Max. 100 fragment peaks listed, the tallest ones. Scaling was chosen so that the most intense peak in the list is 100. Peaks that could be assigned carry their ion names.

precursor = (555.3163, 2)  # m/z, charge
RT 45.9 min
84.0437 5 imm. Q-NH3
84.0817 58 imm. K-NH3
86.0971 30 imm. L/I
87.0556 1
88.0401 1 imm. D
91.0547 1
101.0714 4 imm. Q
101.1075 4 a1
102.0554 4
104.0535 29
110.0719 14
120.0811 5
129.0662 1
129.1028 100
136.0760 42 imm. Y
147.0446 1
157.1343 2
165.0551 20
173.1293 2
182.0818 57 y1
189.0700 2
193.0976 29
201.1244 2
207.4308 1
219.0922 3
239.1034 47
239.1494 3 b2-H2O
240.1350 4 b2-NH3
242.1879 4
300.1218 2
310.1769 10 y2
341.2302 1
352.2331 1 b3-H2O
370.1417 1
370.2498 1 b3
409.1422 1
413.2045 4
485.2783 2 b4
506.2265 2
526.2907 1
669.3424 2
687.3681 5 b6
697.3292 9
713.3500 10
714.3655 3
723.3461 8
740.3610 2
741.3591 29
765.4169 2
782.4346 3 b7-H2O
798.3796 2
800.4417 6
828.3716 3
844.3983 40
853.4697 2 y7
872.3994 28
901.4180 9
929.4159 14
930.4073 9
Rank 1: KQLDTTLKY, probability 0.99
Chemical formula: C50H84N12O16
Monoisotopic mass: 1108.6128 Da
Error: +4.7 ppm
Explained intensity: 34%
Backbone bonds with an ion: 6 of 8
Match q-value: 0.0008
Protein: Guanine nucleotide exchange factor VAV2 (VAV2, P52735)
Residues: 757-765
Taxon: Homo sapiens
Observed mass: 1108.618 Da
Stretches of unproven order: K1-Q2

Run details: The sample material stems from Homo sapiens. The sample: extract: MHC class I immunoprecipitated peptides. The experiment did not involve protease digestion of the sample. Acquisition was done on orbitrap.